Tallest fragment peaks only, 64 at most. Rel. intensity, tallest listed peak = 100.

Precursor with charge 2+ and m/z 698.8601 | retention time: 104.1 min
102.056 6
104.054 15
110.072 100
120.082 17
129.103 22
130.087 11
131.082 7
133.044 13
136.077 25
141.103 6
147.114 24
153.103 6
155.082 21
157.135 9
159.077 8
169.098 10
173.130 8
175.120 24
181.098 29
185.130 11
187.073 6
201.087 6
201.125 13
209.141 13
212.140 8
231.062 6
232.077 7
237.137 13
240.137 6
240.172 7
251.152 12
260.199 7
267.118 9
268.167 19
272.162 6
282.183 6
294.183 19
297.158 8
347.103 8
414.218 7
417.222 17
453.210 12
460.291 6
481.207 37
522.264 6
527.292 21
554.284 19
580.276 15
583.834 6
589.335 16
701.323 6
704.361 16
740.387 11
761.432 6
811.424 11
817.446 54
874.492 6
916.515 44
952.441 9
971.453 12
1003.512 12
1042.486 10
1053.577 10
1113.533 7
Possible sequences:
1. DDLHVLDELTAR [0.99]
Mods: none | Molecular formula: C59H97N17O22 | Calculated monoisotopic mass: 1395.6994 Da | Precursor mass error: +4.5 ppm | Bonds covered: 8 of 11 | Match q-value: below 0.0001 | Protein match: Rho family GTPase (RAC1, A0A1D8PDV5) | Residues whose order the peaks leave open: L9-A11
Peak identities: y1 at 175.120; y4 at 460.291; y5 at 589.335; y6 at 704.361; y7 at 817.446; y8 at 916.515; y9 at 1053.577; y9++ at 527.292; y10++ at 583.834; b2 at 231.062; b4 at 481.207; b5 at 580.276; a4 at 453.210; E immonium at 102.056; H immonium at 110.072

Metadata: Organism: Candida albicans. Sample conditions: material: isolated mitochondria; extract: FASP trypsin digest. Proteolysis: trypsin. Instrument used: LTQ Orbitrap Elite. Fragmentation used: HCD.